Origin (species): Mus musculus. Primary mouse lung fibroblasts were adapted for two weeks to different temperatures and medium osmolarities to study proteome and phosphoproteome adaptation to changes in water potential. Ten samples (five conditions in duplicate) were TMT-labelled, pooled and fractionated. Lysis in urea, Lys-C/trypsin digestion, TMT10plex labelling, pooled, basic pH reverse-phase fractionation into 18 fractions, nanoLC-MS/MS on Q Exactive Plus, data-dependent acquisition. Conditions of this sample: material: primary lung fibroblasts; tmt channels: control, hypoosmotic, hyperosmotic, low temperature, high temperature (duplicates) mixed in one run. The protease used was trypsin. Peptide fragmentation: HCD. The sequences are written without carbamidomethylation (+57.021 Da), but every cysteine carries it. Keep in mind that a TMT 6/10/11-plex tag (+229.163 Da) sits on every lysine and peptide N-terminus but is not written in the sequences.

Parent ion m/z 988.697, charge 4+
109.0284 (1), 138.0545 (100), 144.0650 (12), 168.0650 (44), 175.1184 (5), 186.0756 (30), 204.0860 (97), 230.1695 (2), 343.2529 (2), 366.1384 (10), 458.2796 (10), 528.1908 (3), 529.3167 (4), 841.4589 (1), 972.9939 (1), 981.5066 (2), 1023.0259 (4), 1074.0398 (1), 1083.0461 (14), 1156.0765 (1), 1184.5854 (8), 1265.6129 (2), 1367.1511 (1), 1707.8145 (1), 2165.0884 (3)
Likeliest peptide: LDAPTNLQFVNETDR, glycosylated (about 1988 Da of glycan, composition uncertain), taking the precursor as the M+2 isotope peak
How sure: good
Observed mass: 3950.759 Da
Labelled peaks:
138.05: ox HexNAc fragment
144.07: ox HexNAc fragment
168.07: ox HexNAc-2H2O
175.12: y1
186.08: ox HexNAc-H2O
204.09: ox HexNAc
230.17: whole tag
343.25: b1
366.14: ox HexHexNAc
458.28: b2
528.19: ox Hex2HexNAc
529.32: b3
841.46: b6
981.51: Y0++
1083.05: Y1++
1184.59: Y2++
1265.61: Y3++
2165.09: Y1